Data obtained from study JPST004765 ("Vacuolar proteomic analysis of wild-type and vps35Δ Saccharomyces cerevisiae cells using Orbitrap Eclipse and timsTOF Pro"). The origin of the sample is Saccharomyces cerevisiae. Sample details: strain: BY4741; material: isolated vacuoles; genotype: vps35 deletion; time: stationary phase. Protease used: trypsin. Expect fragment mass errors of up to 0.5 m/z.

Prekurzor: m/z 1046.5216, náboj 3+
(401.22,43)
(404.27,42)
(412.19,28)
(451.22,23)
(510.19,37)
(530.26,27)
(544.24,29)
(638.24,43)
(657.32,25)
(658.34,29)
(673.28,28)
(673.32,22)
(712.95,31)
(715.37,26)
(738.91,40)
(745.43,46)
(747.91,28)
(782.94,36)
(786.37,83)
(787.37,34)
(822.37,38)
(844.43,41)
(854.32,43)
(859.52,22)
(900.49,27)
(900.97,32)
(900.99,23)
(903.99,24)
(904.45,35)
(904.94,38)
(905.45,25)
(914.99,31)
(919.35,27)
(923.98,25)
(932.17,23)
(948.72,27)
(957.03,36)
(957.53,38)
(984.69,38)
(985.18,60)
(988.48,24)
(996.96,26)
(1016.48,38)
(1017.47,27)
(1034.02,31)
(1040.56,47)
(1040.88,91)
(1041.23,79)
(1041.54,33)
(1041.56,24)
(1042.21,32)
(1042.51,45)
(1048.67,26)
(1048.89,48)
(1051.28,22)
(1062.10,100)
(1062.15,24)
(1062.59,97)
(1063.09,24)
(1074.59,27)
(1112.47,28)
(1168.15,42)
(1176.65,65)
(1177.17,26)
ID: ADNQDLETQPLLRPNTEESQLLNDEVR
ID confidence: 0.90
Modified residues: none | Precursor mass error: +5.0 ppm | Intensity explained: 30% | Bond coverage: 10 of 26 | Precursor neutral mass: 3136.543 Da | Order not fixed by the main ion series: A1-D2, N3-D5, T8-Q9, P14-L21, L22-R27
What each peak is:
mz,ion
412.19,b4-NH3
544.24,b5
657.32,b6
745.43,y6
747.91,b13(2+)
786.37,b7
787.37,b7 isotope
822.37,y14(2+)
900.49,y15(2+)
903.99,b16(2+) or y23(3+)
957.03,y16(2+)
984.69,y25(3+)
1040.88,prec-H2O(3+)
1062.10,y18(2+)
1112.47,b10
1176.65,y20(2+)